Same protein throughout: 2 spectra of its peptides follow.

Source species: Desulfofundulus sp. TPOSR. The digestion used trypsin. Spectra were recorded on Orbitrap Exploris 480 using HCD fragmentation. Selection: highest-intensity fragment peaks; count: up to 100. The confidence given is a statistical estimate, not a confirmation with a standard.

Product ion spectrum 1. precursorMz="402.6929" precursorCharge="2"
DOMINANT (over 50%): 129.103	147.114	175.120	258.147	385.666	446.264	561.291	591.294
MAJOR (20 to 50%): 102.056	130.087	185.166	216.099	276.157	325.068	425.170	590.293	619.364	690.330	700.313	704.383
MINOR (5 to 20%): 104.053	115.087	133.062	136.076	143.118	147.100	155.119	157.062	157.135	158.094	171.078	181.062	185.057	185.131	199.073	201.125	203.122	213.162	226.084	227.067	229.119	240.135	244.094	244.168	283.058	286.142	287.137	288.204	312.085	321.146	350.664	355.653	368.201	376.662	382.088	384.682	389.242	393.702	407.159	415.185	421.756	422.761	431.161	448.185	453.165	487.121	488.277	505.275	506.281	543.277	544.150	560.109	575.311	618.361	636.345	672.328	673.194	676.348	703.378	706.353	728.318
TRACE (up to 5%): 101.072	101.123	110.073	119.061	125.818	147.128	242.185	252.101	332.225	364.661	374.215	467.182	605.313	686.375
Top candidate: NEDGLEK
Certainty: 99%
Fragment assignments: 102.056 = immonium E, 129.103 = y1-18, 130.087 = y1-17, 147.114 = y1, 216.099 = a2, 226.084 = b2-18, 227.067 = b2-17, 244.094 = b2, 258.147 = y2-18, 276.157 = y2, 286.142 = internal DGL, 389.242 = y3, 415.185 = internal EDGL, 446.264 = y4, 543.277 = y5-18, 561.291 = y5, 672.328 = y6-18, 690.330 = y6

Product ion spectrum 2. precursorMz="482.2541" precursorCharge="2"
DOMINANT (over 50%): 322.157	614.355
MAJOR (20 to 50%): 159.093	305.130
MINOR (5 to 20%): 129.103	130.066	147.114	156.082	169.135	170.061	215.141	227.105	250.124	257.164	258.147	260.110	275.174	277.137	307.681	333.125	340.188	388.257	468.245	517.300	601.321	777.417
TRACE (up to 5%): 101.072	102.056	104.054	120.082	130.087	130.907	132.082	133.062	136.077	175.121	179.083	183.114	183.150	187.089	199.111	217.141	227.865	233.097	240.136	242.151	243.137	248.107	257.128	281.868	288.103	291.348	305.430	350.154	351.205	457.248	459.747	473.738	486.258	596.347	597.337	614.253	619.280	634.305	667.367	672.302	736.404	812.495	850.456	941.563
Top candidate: WYPEIQK
Certainty: 99%
Fragment assignments: 101.072 = immonium Q, 102.056 = immonium E, 129.103 = y1-18, 130.087 = y1-17, 136.077 = immonium Y, 147.114 = y1, 159.093 = immonium W, 199.111 = internal PE-28, 215.141 = internal EI-28, 227.105 = internal PE, 242.151 = internal IQ, 243.137 = internal EI, 257.164 = y2-18, 258.147 = y2-17, 275.174 = y2, 307.681 = y5(2+), 322.157 = a2, 340.188 = internal PEI, 350.154 = b2, 388.257 = y3, 468.245 = internal PEIQ, 473.738 = precursor-17(2+), 517.300 = y4, 596.347 = y5-18, 597.337 = y5-17, 614.355 = y5, 777.417 = y6

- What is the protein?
  Uncharacterized 2Fe-2 and 4Fe-4S clusters-containing protein, contains DUF4445 domain (SAMN02745219_02136, A0A1M6HWW1, Desulfofundulus thermosubterraneus).

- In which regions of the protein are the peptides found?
  NEDGLEK (258-264), WYPEIQK (443-449).

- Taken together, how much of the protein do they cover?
  They account for 14 of the protein's 649 residues (2%).